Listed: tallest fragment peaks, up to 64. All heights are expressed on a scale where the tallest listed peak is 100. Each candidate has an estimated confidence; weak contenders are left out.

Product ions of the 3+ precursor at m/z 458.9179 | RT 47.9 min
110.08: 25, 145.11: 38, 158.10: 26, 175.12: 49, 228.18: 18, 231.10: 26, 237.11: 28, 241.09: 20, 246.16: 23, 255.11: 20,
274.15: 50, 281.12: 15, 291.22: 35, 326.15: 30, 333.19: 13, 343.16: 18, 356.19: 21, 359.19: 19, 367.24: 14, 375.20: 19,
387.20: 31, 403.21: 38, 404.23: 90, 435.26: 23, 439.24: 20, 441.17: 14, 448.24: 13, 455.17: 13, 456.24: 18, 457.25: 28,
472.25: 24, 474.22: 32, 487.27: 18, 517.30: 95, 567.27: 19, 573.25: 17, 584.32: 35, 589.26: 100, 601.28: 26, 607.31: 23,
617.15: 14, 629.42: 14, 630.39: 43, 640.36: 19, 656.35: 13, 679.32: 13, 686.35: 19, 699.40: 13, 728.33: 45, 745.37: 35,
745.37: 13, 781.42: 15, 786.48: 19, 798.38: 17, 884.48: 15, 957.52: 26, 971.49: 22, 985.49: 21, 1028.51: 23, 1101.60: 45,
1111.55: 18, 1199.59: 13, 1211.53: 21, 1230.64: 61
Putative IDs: {"[iTRAQ4plex]-EEADRIIASAR": "secure, 99%"}
Molecular formula: C54[13C]3H99N18[15N]O20; Mass error: -4.8 ppm; Bond coverage: 8 of 10; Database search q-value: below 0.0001; Source protein: ATP synthase subunit b (atpF, B5ER46); Location: 99-109; Organism: Acidithiobacillus ferrooxidans
Peaks accounted for:
246.16 y2
333.19 y3
404.23 y4
517.30 y5
630.39 y6
786.48 y7
1101.60 y10
274.15 b1
474.22 b3
589.26 b4
745.37 b5
387.20 y4-NH3
884.48 y8-NH3
728.33 b5-NH3
375.20 a2
145.11 whole tag

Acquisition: The sample was prepared from Acidithiobacillus ferrooxidans ATCC 53993. Sample details: strain: ATCC 53993; material: cells; itraq mix: control (114), adapted to 100 mM CdSO4 (115), 60 min shock in 75 mM CdSO4 (116). Enzymatic digestion was performed using trypsin. Which instrument? TripleTOF 5600.